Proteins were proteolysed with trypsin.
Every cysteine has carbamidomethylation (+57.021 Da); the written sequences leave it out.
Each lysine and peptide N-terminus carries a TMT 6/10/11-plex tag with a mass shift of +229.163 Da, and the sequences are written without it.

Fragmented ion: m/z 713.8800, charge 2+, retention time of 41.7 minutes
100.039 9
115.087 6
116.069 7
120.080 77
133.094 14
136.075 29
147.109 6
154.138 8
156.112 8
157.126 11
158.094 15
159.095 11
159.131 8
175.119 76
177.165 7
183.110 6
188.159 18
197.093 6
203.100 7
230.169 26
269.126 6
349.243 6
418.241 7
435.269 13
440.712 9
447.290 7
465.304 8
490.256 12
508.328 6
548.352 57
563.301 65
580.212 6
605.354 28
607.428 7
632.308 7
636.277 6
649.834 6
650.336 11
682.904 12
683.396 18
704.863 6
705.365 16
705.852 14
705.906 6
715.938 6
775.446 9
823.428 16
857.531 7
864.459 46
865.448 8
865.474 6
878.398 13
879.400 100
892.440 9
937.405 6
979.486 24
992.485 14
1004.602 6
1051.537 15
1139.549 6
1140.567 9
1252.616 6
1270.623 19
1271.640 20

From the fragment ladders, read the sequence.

A neutral mass of 1425.745 Da follows from the precursor at m/z 713.8800 with charge 2+.

We read the y series from the C-terminus, starting from water plus a proton (19.018):
y1 175.119: +156.101 = R
y3 435.269: +260.150 = a gap consistent with F + L/I
y4 548.352: +113.083 = L/I
y? 864.459: +316.107 = a gap that this step does not resolve
y? 979.486: +115.027 = D
Delta (MH+ - last y): 447.27 = a gap consistent with A + F, after taking off the terminal +229.16

The b ladder begins at 1.007 (a proton) and is read from the N-terminus:
b? 563.301: +562.294 = a gap consistent with F + W, or M(+15.99) + W, after taking off the terminal +229.16
b? 650.336: +87.035 = S
b? 879.400: +229.064 = a gap consistent with D + N
b? 992.485: +113.085 = L/I
b? 1139.549: +147.064 = F
(MH+ - H2O) less the final b ion: 269.19 = a gap consistent with L/I + R

Between the cleavages of b 1139.549 and y 175.119, by the precursor mass: 113.09 = L/I

Putting the steps together: [447.27 Da]DS[229.064 Da]LFLR. This is not a full sequence. Leu and Ile weigh the same, so both are written L.

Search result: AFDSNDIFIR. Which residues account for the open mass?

- (tmt)-AF: calculated 447.268, observed 447.27
- ND: calculated 229.070, observed 229.064
Calculated mass 1425.746 Da; observed 1425.745 Da.

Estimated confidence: 0.99
What each peak is:
| m/z | ion |
|---|---|
| 120.080 | immonium F |
| 158.094 | y1-NH3 |
| 175.119 | y1 |
| 230.169 | cleaved tag |
| 418.241 | y3-NH3 |
| 435.269 | y3 |
| 548.352 | y4 |
| 563.301 | b3 |
| 650.336 | b4 |
| 704.863 | prec-H2O++ |
| 705.365 | prec-NH3++ |
| 864.459 | y7 |
| 879.400 | b6 |
| 979.486 | y8 |
| 992.485 | b7 |
| 1139.549 | b8 |